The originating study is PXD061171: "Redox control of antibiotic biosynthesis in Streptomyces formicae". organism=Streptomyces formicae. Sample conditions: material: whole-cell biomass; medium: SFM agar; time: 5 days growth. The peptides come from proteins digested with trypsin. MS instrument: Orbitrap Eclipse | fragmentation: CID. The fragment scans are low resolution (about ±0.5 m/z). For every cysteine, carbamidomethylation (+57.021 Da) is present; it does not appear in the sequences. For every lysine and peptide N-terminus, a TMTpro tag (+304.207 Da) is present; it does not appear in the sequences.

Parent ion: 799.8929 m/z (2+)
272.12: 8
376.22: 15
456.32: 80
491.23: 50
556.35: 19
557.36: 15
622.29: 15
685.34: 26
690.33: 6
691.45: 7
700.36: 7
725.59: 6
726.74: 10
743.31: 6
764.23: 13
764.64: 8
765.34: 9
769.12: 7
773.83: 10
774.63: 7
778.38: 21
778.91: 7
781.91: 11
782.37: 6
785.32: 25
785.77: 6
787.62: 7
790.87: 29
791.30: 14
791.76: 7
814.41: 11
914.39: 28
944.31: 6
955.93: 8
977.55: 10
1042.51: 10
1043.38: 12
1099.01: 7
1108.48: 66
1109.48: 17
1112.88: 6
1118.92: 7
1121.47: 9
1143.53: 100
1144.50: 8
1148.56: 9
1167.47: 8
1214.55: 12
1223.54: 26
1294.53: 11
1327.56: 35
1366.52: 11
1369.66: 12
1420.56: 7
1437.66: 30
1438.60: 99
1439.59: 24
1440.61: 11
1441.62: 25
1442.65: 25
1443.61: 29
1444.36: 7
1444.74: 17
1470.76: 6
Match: ADMYENDALPR
Est. probability: 0.99
Formula: C62[13C]7H108N16[15N]2O23S; Precursor error: -1.2 ppm; Backbone bonds with an ion: 8 of 10; Source protein: Urease subunit alpha (ureC, A0A291Q0W6); Species: Streptomyces formicae; Measured neutral mass: 1597.771 Da
Peak labels: 272.12 is y2, 376.22 is b1, 456.32 is y4, 491.23 is b2, 622.29 is b3, 685.34 is y6, 785.32 is b4, 790.87 is p-H2O^2, 814.41 is y7, 914.39 is b5, 977.55 is y8, 1108.48 is y9, 1109.48 is y9 M+1, 1143.53 is b7, 1144.50 is b7 M+1, 1214.55 is b8, 1223.54 is y10, 1327.56 is b9